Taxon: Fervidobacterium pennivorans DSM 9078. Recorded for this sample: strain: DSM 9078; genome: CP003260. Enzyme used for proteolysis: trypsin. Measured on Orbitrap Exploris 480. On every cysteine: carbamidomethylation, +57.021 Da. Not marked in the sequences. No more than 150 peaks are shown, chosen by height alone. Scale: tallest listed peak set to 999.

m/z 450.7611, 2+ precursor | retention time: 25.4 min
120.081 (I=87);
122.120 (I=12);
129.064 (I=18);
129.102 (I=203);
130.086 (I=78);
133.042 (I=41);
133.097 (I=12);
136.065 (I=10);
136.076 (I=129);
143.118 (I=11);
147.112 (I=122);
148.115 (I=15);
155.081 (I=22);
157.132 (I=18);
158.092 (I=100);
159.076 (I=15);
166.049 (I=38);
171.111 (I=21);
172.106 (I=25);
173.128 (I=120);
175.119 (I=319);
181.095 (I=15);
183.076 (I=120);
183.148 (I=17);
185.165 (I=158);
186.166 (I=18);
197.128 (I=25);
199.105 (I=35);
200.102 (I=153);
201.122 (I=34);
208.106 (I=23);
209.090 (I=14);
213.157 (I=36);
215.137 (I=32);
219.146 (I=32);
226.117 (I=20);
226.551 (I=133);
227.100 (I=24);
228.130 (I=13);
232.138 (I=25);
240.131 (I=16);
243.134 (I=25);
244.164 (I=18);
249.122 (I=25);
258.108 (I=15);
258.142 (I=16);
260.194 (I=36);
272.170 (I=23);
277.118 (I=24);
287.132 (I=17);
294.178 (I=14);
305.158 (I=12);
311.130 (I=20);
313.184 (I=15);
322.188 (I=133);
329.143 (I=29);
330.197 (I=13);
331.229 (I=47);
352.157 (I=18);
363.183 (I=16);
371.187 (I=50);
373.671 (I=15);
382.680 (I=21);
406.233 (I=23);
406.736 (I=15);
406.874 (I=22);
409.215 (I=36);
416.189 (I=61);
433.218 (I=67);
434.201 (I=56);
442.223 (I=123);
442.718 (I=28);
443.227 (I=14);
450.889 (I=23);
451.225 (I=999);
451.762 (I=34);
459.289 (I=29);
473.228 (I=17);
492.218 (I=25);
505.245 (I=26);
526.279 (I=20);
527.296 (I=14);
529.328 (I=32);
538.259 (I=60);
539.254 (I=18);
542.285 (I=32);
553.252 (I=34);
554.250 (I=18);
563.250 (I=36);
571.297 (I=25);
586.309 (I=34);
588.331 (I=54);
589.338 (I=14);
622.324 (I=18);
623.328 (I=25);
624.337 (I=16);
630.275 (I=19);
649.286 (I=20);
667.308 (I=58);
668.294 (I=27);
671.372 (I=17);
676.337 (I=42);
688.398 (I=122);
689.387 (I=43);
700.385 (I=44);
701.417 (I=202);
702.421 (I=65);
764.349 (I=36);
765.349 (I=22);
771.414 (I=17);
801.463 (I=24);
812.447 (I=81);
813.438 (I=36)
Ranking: {"AQLEQAIK": "very strong"}
Modified residues: none
Calculated mass: 899.5076 Da
Backbone bonds with an ion: 6 of 7
Protein match: Glycoside hydrolase (Ferpe_1204, H9UCP9)
Protein positions: 161-168
Measured neutral mass: 899.508 Da
Stretches of unproven order: A1-Q2
Peak assignments:
y1: 147.112
y2: 260.194
y3: 331.229
y4: 459.289
y5: 588.331
y6: 701.417
b2: 200.102
b3: 313.184
b4: 442.223
y1-H2O: 129.102
y1-NH3: 130.086
y5-NH3: 571.297
y7-NH3: 812.447
y7-H2O++: 406.233
b2-NH3: 183.076
b5-NH3: 553.252
a2: 172.106
internal EQA-H2O: 311.130
internal EQA: 329.143
internal QLE: 371.187
y1 13C: 148.115
y7-H2O++ 13C: 406.736
b4 13C: 443.227
b5-NH3 13C: 554.250
y5 13C: 589.338
y6 13C: 702.421